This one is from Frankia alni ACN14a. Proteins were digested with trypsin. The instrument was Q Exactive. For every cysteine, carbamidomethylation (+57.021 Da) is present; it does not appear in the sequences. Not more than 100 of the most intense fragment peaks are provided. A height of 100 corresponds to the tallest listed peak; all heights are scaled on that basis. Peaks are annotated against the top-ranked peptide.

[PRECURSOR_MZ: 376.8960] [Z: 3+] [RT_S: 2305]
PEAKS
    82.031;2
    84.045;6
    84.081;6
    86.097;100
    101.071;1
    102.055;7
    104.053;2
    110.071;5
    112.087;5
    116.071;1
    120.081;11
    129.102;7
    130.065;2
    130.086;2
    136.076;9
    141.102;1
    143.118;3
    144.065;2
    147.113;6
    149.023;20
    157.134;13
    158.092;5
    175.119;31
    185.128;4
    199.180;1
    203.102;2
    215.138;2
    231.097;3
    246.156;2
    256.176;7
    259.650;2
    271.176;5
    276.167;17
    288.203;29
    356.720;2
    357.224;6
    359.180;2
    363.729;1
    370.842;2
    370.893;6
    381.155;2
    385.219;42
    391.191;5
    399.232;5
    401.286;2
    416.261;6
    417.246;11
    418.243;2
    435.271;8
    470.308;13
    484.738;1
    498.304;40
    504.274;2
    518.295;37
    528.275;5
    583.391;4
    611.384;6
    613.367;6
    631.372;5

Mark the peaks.
y1 +R 175.12
y2 +L 288.20
y3 +E 417.25
y4 +T 518.30
y4(2+) 259.65
y5 +L 631.37
b2 +RV 256.18
b3 +E 385.22
b4 +L 498.30
b5 +L 611.38
b6(2+) +T 356.72
y1-NH3 158.09
y2-NH3 271.18
y3-H2O 399.23
y5-H2O 613.37
y6-H2O(2+) 363.73
b2-NH3(2+) 120.08
a3 357.22
a4 470.31
a5 583.39
p-H2O(3+) 370.89
internal TE-CO 203.10
internal LT 215.14
internal TE 231.10
immonium E-H2O 84.05
immonium L/I 86.10
immonium E 102.06
immonium R-NH3 112.09

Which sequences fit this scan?
RVELLTELR (0.99)

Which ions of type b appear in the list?
b2, b3, b4, b5 and b6.